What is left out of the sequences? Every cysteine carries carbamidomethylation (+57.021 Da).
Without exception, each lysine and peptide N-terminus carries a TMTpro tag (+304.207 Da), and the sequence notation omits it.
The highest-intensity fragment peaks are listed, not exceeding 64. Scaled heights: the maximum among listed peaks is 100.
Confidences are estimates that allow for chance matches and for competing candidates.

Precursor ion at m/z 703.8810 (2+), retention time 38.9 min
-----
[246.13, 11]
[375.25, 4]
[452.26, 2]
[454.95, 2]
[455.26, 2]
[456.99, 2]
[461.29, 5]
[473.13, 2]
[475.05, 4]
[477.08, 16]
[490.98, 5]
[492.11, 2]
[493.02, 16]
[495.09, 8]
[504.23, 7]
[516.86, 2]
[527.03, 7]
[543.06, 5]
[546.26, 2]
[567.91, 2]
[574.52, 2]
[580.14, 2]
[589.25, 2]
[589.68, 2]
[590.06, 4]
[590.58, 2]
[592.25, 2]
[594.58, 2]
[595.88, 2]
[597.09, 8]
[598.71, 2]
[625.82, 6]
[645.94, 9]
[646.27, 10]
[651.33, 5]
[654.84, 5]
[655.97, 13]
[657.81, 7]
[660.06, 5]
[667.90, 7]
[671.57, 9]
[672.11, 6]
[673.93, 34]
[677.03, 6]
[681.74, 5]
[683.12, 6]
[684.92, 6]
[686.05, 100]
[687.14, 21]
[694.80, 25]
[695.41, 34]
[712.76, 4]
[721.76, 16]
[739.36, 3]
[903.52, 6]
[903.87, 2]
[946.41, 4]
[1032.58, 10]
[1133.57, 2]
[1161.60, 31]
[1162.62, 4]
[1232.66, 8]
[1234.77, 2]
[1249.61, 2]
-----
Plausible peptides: {"RLEAEEEAR": "95%"}
Mass error: -0.8 ppm; From protein: Thymidylate kinase (tmk, A0A291QD58); Location: 818-826; Organism: Streptomyces formicae; Neutral mass: 1405.747 Da; Order not fixed by the main ion series: E3-E5
Fragment matches:
y2: 246.13
y3: 375.25
y4: 504.23
y8: 946.41
b1: 461.29
b2: 574.52
b5: 903.52
b6: 1032.58
b7: 1161.60
b8: 1232.66
a7: 1133.57
p-H2O(2+): 694.80
b7 13C: 1162.62

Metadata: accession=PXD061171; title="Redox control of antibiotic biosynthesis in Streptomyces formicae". The sample comes from Streptomyces formicae. Biomass from SFM agar (5 days, cellophane) lysed in SDS, chloroform/methanol precipitation, trypsin digestion in SDC, TMT16plex labelling, pooled, high-pH reversed-phase fractionation, LC-MS/MS on Orbitrap Eclipse. The sample: material: whole-cell biomass; medium: SFM agar; time: 5 days growth. The digest was prepared with trypsin. The measurements used Orbitrap Eclipse as the mass spectrometer and CID for fragmentation. The fragment scans are low resolution (about ±0.5 m/z).